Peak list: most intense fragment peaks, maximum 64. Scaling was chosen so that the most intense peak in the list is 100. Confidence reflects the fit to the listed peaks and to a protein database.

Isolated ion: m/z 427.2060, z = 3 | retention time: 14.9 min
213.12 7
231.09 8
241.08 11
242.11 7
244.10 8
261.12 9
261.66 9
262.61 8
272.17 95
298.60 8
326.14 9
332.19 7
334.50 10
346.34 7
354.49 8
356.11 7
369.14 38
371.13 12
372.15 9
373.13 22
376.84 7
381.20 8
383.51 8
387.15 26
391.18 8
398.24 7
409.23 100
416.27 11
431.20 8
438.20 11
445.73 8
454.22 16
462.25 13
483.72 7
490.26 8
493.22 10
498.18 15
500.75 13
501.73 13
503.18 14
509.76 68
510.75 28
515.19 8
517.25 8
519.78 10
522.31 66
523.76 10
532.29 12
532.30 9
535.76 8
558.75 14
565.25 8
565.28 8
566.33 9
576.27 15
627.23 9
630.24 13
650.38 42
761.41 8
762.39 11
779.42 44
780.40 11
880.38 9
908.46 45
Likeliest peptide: (+57.02)-ADQEEQIHPR (prob. 85%); alternatively none of these (prob. 15%)
Modified residues: carbamidomethylation on the N-terminus; Theoretical neutral mass: 1278.5953 Da; Precursor error: +0.7 ppm; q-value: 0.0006; Species: Homo sapiens; Observed mass: 1278.596 Da
Annotated peaks: b2 (244.10); y4 2+ (261.66); y2 (272.17); b3 (372.15); internal-DQE (373.13); y6-H2O 2+ (381.20); y3 (409.23); y7-H2O 2+ (445.73); y8-H2O 2+ (509.76); y4 (522.31); y9 2+ (576.27); b5 (630.24); y5 (650.38); y6-H2O (761.41); y6-NH3 (762.39); y6 (779.42); y7 (908.46)

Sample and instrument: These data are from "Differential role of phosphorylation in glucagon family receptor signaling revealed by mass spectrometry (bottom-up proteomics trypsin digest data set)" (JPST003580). The sample was sourced from Homo sapiens. Protease used: trypsin.